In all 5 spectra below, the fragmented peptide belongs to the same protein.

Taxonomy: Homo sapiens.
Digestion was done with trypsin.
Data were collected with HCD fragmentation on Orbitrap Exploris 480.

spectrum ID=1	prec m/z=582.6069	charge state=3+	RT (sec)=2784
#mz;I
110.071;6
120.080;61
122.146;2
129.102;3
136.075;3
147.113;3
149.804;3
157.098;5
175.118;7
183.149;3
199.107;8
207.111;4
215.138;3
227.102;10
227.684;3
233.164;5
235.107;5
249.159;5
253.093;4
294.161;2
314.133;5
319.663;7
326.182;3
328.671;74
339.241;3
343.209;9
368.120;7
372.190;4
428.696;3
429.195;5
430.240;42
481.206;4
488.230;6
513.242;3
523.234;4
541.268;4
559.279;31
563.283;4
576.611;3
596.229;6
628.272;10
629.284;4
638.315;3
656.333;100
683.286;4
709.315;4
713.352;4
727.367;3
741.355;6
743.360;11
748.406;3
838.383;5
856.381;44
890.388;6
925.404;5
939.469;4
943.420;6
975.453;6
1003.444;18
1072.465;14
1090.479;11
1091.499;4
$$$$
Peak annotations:
* 656.33 = y6
* 328.67 = y6^2
* 120.08 = Imm-F
* 856.38 = b7
* 430.24 = y4
* 559.28 = y5
* 1003.44 = b8
* 1072.47 = b9-H2O
* 1090.48 = b9
* 743.36 = y7
* 628.27 = b5
* 227.10 = PE internal
* 343.21 = y3
* 199.11 = PE-CO internal
* 368.12 = DHD internal
* 175.12 = y1
* 319.66 = y6-H2O^2
* 110.07 = Imm-H
* 975.45 = a8
* 741.36 = b6
* 235.11 = FS internal
* 314.13 = SPE internal
* 233.16 = a2
* 838.38 = b7-H2O
* 372.19 = y7^2
* 541.27 = y5-H2O
* 481.21 = IDHD internal
* 207.11 = y4-NH3^2
* 253.09 = DH internal
* 326.18 = y3-NH3
* 576.61 = parent-H2O^3
* 638.32 = y6-H2O
* 428.70 = b7^2
* 513.24 = b4
ID: FIDHDLDFSPESPAR - 99%

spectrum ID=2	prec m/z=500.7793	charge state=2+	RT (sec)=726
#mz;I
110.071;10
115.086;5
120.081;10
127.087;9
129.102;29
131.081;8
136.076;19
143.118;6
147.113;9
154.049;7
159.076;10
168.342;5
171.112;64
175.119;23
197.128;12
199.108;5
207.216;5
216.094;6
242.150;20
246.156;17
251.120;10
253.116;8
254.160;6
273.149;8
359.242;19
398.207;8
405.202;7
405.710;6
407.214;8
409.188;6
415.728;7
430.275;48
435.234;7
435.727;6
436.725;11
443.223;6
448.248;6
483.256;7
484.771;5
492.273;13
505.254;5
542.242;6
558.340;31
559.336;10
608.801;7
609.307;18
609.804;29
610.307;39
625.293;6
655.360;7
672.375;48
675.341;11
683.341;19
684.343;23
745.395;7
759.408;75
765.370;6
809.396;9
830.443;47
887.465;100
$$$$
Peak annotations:
* 887.47 = y9
* 759.41 = y7
* 171.11 = b2
* 430.28 = y4
* 672.38 = y6
* 830.44 = y8
* 558.34 = y5
* 175.12 = y1
* 242.15 = b3
* 359.24 = y3
* 246.16 = y2
* 492.27 = parent-NH3^2
* 159.08 = AS internal
* 131.08 = AS-CO internal
* 407.21 = y8-NH3^2
* 435.23 = y9-H2O^2
* 415.73 = y8^2
* 143.12 = a2
* 435.73 = y9-NH3^2
* 625.29 = b7-NH3
* 443.22 = b5
ID: LGASNQALAR - 99%

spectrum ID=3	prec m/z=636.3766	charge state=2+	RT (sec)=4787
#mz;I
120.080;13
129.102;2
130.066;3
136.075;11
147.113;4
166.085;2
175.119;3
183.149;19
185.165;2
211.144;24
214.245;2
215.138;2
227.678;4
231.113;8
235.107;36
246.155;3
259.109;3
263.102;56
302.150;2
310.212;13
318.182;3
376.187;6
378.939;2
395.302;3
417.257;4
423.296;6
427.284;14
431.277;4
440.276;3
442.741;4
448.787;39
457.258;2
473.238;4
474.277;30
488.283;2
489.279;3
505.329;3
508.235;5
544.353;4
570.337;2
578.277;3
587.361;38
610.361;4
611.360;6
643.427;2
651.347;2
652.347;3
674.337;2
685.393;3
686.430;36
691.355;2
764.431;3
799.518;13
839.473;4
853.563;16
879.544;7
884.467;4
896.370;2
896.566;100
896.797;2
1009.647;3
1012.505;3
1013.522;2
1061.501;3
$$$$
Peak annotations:
* 896.57 = y8
* 263.10 = b2
* 448.79 = y8^2
* 587.36 = y5
* 235.11 = a2
* 686.43 = y6
* 474.28 = y4
* 211.14 = LP internal
* 183.15 = LP-CO internal
* 120.08 = Imm-F
* 310.21 = PLV internal
* 799.52 = y7
* 879.54 = y8-NH3
* 423.30 = LPLV internal
* 376.19 = b3
* 417.26 = y3
* 473.24 = b4
* 505.33 = y9^2
* 685.39 = b6
* 1009.65 = y9
* 175.12 = y1
* 440.28 = y8-NH3^2
* 246.16 = y2
* 570.34 = y5-NH3
ID: DFLPLVLGK(carb)AR - 90%

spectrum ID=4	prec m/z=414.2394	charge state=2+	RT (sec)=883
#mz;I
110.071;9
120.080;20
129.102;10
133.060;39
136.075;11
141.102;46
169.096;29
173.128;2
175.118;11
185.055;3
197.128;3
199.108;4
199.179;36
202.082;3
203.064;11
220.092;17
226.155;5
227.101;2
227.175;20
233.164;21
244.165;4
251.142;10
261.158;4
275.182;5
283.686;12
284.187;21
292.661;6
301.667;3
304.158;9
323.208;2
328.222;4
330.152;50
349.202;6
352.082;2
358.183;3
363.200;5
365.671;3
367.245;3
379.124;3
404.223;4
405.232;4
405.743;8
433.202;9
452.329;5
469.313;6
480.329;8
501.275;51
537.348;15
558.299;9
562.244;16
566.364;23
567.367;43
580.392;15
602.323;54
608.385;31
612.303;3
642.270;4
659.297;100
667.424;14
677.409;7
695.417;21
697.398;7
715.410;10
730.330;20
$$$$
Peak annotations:
* 133.06 = y1
* 608.39 = b6
* 695.42 = b7
* 220.09 = y2
* 537.35 = b5
* 580.39 = a6
* 667.42 = a7
* 203.06 = y2-NH3
* 480.33 = b4
* 677.41 = b7-H2O
* 405.23 = parent-H2O^2
* 367.25 = b3
* 202.08 = y2-H2O
ID: RPLLGASN - 98%

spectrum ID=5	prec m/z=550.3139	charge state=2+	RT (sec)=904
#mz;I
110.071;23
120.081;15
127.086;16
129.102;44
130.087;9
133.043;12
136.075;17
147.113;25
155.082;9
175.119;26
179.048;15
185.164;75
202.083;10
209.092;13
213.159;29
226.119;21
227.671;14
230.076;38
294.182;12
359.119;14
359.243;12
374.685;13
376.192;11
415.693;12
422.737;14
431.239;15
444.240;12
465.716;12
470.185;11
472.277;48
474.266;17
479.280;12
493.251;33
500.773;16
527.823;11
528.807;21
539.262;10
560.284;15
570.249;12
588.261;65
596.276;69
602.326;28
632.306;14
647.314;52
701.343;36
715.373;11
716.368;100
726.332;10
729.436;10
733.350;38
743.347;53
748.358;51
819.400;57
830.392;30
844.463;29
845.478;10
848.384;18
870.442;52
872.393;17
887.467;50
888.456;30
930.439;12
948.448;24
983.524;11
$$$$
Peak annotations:
* 716.37 = y6
* 185.16 = a2
* 870.44 = y7-NH3
* 887.47 = y7
* 213.16 = b2
* 602.33 = y5
* 175.12 = y1
* 474.27 = y4
* 500.77 = y8^2
* 444.24 = y7^2
* 359.24 = y3
* 983.52 = y8-NH3
ID: VLK(carb)NQDLAR - 90%

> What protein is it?
Eosinophil peroxidase (EPX, P11678).

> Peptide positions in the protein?
RPLLGASN (157-164), LGASNQALAR (160-169), FIDHDLDFSPESPAR (230-244), DFLPLVLGKAR (433-443), VLKNQDLAR (592-600).

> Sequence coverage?
covered=48; length=715 residues; coverage=7%